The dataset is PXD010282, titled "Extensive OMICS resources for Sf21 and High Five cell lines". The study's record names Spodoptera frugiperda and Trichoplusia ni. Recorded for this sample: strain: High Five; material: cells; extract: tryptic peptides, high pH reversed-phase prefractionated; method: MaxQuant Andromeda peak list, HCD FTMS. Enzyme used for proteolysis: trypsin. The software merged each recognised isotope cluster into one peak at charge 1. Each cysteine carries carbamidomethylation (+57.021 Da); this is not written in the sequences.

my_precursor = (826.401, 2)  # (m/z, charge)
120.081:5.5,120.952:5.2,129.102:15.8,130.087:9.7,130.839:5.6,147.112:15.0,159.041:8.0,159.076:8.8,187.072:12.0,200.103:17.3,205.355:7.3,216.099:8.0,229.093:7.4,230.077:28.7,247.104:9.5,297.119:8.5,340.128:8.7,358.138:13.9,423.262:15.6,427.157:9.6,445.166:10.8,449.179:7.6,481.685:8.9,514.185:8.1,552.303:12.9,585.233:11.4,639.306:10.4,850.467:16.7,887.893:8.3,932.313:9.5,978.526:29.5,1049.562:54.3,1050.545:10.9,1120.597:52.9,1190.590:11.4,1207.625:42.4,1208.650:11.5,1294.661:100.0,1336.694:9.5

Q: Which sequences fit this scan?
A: (carb)-DAQSSAAQNALEYLK (probable)

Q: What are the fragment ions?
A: y1-H2O at 129.102; y1-NH3 at 130.087; y1 at 147.112; b1 at 159.041; int SA at 159.076; int AQ at 200.103; int QS at 216.099; b2 at 230.077; b3-H2O at 340.128; b3 at 358.138; y3 at 423.262; b4-H2O at 427.157; b4 at 445.166; b5-H2O at 514.185; y4 at 552.303; b6-H2O at 585.233; y7 at 850.467; y8 at 978.526; y9 at 1049.562; y10 at 1120.597; y11-NH3 at 1190.590; y11 at 1207.625; y12 at 1294.661

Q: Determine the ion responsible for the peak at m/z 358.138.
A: mz=358.138; ion=b3; description=the first 3 residues (DAQ), charge 1+

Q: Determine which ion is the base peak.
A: The peak at m/z 1294.661 is assigned to y12, which represents the last 12 residues (SSAAQNALEYLK), charge 1+.